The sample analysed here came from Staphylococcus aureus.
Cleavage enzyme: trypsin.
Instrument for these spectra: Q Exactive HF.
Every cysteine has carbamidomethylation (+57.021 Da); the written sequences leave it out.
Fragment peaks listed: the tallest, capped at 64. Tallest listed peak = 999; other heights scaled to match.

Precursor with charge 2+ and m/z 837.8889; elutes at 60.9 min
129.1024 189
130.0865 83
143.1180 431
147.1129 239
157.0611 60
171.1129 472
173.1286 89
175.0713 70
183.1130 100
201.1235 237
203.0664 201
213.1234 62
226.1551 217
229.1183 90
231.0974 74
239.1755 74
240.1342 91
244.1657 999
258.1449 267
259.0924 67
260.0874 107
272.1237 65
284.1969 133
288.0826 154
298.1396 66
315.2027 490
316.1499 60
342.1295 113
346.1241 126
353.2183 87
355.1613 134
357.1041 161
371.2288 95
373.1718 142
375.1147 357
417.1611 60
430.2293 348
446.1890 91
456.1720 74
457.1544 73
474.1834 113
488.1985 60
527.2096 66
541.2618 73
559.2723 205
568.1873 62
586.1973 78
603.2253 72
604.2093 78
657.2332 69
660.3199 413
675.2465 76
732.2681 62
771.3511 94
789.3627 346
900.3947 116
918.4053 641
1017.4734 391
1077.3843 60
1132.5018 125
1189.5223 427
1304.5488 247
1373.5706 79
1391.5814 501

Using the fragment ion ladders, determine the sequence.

Taking the precursor at m/z 837.8889 with its charge of 2+, we get a neutral mass of 1673.763 Da.

y-ion series, C-terminus onward, starting at 19.018 (water plus a proton):
y1 147.1129: +128.0951 = K
y2 244.1657: +97.0528 = P
y3 315.2027: +71.0370 = A
y4 430.2293: +115.0266 = D
y5 559.2723: +129.0430 = E
y6 660.3199: +101.0476 = T
y7 789.3627: +129.0428 = E
y8 918.4053: +129.0426 = E
y9 1017.4734: +99.0681 = V
y10 1132.5018: +115.0284 = D
y11 1189.5223: +57.0205 = G
y12 1304.5488: +115.0265 = D
y13 1391.5814: +87.0326 = S
From the last y ion up to MH+: 283.19 = an unresolved gap

Reading from the N-terminal end, the b series starts at a proton (1.007):
b2 171.1129: +170.1056 = a mass that would fit A + V, or G + L/I
b3 284.1969: +113.0840 = L/I
b4 371.2288: +87.0319 = S

What the steps support is [170.1056]LSDGDVEETEDAPK; they leave the rest open. L = Leu or Ile.

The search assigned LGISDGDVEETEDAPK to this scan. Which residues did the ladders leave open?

LG accounts for the 170.1056 gap (calc. 170.106).
The whole peptide comes to 1673.763 Da, against 1673.763 measured.

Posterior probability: 0.99
Interpreted peaks: y1-H2O 129.1024 | y1-NH3 130.0865 | a2 143.1180 | y1 147.1129 | b2 171.1129 | int. IS-CO 173.1286 | int. SD-CO 175.0713 | int. IS-H2O 183.1130 | int. IS 201.1235 | int. SD 203.0664 | y2-H2O 226.1551 | int. VE 229.1183 | int. ET 231.0974 | int. GIS-H2O 240.1342 | y2 244.1657 | int. GIS 258.1449 | int. EE 259.0924 | int. SDG 260.0874 | int. GDV 272.1237 | b3 284.1969 | int. DGD 288.0826 | int. ISD-H2O 298.1396 | y3 315.2027 | int. ISD 316.1499 | int. TED 346.1241 | b4-H2O 353.2183 | b4 371.2288 | int. GISD 373.1718 | int. SDGD 375.1147 | int. TEDA 417.1611 | y4 430.2293 | y5-H2O 541.2618 | y5 559.2723 | y6 660.3199 | y7-H2O 771.3511 | y7 789.3627 | y8-H2O 900.3947 | y8 918.4053 | y9 1017.4734 | y10 1132.5018 | y11 1189.5223 | y12 1304.5488 | y13-H2O 1373.5706 | y13 1391.5814